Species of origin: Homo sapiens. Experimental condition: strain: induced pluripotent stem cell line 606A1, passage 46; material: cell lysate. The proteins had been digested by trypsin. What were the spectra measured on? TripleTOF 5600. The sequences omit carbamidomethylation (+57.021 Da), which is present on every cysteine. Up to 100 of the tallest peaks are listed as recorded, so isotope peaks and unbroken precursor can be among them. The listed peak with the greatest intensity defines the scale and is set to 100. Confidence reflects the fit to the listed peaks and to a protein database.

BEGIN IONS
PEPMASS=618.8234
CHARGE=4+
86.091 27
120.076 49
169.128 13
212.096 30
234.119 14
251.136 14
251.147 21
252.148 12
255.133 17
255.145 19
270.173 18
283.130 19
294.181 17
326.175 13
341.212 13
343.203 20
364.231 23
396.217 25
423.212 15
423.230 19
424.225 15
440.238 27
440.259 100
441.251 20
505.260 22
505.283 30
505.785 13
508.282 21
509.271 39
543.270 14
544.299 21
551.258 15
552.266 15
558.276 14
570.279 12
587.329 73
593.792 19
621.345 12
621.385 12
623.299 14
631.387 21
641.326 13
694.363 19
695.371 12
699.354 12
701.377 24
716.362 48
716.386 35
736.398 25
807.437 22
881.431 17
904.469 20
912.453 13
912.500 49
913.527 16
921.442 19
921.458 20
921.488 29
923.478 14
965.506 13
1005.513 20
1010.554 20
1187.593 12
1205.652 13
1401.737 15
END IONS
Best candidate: LHLSGIDANPNALFPPVEFPAPR 0.99
Chemical formula: C115H174N30O31
Mass error: -12.8 ppm
Intensity explained: 45%
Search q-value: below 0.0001
Protein: Fatty acid synthase (FASN, P49327)
Protein positions: 803-825
Taxon: Homo sapiens
Order not fixed by the main ion series: L1-H2, S4-G5, I6-D7, P10-F14, P16-V17, A21-R23
Ions assigned:
* 440.259 = y4
* 587.329 = y5
* 912.500 = y8
* 716.362 = y6
* 505.283 = y9^2+
* 921.488 = b9
* 736.398 = b7
* 364.231 = b3
* 807.437 = b8
* 251.147 = b2
* 508.282 = b5
* 343.203 = y3
* 904.469 = b9-NH3
* 441.251 = int(FPPV)
* 255.145 = y2-NH3
* 423.230 = y4-NH3
* 593.792 = b12-NH3^2+
* 294.181 = int(PPV)
* 558.276 = b11-NH3^2+
* 641.326 = int(PVEFPA)
* 326.175 = y3-NH3
* 505.785 = y9^2+ M+1
* 699.354 = y6-NH3